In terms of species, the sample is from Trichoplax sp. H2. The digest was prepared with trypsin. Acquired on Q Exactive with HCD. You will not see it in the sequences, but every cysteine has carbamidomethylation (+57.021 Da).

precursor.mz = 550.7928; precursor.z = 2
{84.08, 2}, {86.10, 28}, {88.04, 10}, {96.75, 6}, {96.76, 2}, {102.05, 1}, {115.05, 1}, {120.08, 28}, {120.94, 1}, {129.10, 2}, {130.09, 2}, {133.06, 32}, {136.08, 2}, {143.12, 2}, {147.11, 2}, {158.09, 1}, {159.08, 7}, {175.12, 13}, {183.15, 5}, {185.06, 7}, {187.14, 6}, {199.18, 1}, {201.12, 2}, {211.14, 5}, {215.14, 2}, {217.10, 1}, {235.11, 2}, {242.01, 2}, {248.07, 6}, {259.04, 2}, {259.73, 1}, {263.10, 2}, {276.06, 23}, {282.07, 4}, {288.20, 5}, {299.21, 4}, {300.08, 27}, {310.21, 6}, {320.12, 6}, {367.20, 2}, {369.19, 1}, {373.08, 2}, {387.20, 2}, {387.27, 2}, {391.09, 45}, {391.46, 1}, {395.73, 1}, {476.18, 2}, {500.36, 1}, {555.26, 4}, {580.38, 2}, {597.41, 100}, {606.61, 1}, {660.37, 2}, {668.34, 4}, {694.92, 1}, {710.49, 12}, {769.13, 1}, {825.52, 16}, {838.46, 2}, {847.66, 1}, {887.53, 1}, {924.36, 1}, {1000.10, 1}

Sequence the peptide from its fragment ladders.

In neutral form, the 2+ precursor at m/z 550.7928 has a mass of 1099.571 Da.

y-ion ladder, read starting at the C-terminus, from H2O plus a proton (19.018):
y1 175.12: +156.10 = R
y2 288.20: +113.08 = L/I
y3 387.27: +99.07 = V
y4 500.36: +113.09 = L/I
y5 597.41: +97.05 = P
y6 710.49: +113.08 = L/I
y7 825.52: +115.03 = D
Remainder from the last y ion to MH+: 275.06 = a gap that could be C(+57.02) + D

b series from the N-terminal end, starting value H+ (1.007):
b2 276.06: +275.05 = a gap that could be C(+57.02) + D
b3 391.09: +115.03 = D

What the steps support is {275.05}DLPLVLR; they leave the rest open. L is written for L/I.

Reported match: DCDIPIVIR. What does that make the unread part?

Gap 275.05 -> DC[+57.0215] (275.058)
Total: 1099.570 Da calculated, 1099.571 Da from the precursor.

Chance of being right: 0.99
Interpreted peaks:
  175.12 y1
  288.20 y2
  387.27 y3
  500.36 y4
  597.41 y5
  299.21 y5 2+
  710.49 y6
  825.52 y7
  276.06 b2
  391.09 b3
  158.09 y1-NH3
  580.38 y5-NH3
  373.08 b3-H2O
  88.04 a1
  248.07 a2
  183.15 internal IP-CO
  211.14 internal IP
  310.21 internal PIV
  86.10 immonium L/I